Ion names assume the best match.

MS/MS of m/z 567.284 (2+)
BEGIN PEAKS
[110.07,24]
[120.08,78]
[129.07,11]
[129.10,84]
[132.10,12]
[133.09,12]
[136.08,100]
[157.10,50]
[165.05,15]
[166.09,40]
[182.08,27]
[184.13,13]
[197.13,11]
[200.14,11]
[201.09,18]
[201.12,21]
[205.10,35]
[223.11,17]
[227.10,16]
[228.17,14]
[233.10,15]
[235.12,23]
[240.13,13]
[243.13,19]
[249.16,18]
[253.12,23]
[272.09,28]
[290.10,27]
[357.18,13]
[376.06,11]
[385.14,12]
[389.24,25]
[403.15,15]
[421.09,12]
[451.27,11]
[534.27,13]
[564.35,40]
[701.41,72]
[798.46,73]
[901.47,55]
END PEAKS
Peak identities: 182.08 y1, 451.27 y3, 564.35 y4, 701.41 y5, 798.46 y6, 901.47 y7, 233.10 b2, 205.10 a2, 235.12 int(PH), 110.07 imm. H, 136.08 imm. Y
Peptide candidates:
1) TMCPHILRY (99%)
Modifications: none
Calculated mass: 1132.5522 Da
Explained intensity: 42%
Cleavages seen: 6 of 8
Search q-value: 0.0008
Protein: Eukaryotic translation initiation factor 3 subunit E (EIF3E, P60228)

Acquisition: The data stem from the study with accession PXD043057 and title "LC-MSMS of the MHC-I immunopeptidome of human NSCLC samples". Sampled organism(s): Homo sapiens. The peptides were measured without protease digestion. Instrument used: orbitrap.